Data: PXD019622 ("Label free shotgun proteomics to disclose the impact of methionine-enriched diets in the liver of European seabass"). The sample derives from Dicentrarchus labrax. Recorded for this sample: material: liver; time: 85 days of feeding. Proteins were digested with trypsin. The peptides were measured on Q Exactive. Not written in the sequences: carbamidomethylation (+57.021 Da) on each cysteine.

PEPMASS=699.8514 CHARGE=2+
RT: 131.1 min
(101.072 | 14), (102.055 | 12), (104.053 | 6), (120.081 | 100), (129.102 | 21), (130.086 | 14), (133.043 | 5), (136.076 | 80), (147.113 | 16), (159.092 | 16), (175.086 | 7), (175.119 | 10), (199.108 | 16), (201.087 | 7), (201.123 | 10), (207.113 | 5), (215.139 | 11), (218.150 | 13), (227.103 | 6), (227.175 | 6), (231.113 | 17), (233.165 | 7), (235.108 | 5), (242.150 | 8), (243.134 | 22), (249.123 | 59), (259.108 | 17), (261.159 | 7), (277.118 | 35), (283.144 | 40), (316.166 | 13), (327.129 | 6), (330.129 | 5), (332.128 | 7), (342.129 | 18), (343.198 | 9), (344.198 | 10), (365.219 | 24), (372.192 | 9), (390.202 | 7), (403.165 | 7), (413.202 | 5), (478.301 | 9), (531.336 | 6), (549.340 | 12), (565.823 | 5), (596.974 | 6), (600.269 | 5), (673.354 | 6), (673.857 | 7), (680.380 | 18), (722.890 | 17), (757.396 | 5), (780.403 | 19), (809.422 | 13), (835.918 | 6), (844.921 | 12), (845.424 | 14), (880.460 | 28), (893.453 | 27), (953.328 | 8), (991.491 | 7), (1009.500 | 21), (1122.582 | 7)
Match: EFIEAEMALFAK, very strong
Modified residues: none
Chemical formula: C65H99N13O19S
Share of listed intensity explained: 56%
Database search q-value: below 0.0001
Residues whose order the peaks leave open: E1-F2
Labelled peaks: a1 = 102.06 | Imm-M = 104.05 | Imm-F = 120.08 | y1-H2O = 129.10 | y1-NH3 = 130.09 | y1 = 147.11 | int. EA = 201.09 | y2-NH3 = 201.12 | int. IE-CO = 215.14 | y2 = 218.15 | int. FI-CO = 233.17 | int. IE = 243.13 | a2 = 249.12 | b2-H2O = 259.11 | int. FI = 261.16 | b2 = 277.12 | int. MAL = 316.17 | int. EAE = 330.13 | int. AEM = 332.13 | y3 = 365.22 | b3-H2O = 372.19 | b3 = 390.20 | int. AEMA = 403.17 | y4 = 478.30 | y5 = 549.34 | y6 = 680.38 | y7 = 809.42 | y8 = 880.46 | y9-H2O = 991.49 | y9 = 1009.50 | y10 = 1122.58